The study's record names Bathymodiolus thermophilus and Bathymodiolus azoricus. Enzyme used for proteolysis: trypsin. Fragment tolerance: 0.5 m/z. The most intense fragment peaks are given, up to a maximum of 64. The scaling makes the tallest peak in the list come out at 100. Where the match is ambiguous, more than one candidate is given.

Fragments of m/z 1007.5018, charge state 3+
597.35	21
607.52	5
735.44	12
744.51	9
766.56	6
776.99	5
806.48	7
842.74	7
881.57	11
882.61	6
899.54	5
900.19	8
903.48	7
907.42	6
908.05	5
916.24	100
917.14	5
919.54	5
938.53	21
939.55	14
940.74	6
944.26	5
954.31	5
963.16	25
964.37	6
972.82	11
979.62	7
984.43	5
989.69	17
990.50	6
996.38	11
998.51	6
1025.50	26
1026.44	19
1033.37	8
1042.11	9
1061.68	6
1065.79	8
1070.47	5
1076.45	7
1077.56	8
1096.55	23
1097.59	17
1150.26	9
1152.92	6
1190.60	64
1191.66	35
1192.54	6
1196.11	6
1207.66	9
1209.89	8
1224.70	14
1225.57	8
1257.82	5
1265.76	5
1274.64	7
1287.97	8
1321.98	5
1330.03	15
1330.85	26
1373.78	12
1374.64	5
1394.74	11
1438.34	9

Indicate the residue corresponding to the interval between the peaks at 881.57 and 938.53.
The gap is 56.96, which matches glycine (G), residue mass 57.02.

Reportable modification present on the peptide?
No, there is none to report.

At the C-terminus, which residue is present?
K = lysine.

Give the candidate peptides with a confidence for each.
{"DMSLFKPEELPPELGLQASGDYQLSQK": "99%"}

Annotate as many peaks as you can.
766.56 y6, 881.57 y7, 882.61 y7 isotope, 916.24 y17++, 938.53 y8, 939.55 y8 isotope, 963.16 b17++, 972.82 y18++, 989.69 b18-H2O++, 998.51 b18++, 1025.50 y9, 1026.44 y9 isotope, 1042.11 b19++, 1077.56 b9, 1096.55 y10, 1097.59 y10 isotope, 1150.26 y21++, 1190.60 b10, 1191.66 b10 isotope, 1207.66 y11-NH3, 1209.89 b22++, 1224.70 y11, 1225.57 y11 isotope, 1287.97 y23++, 1330.03 b24++, 1373.78 b25++, 1394.74 y13

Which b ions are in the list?
b9, b10, b17, b18, b19, b22, b24 and b25.

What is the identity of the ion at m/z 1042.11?
The peak at m/z 1042.11 is the ion b19++, which here means the first 19 residues (DMSLFKPEELPPELGLQAS), charge 2+.

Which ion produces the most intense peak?
You are looking at y17++ at m/z 916.24, which corresponds to the last 17 residues (PPELGLQASGDYQLSQK), charge 2+.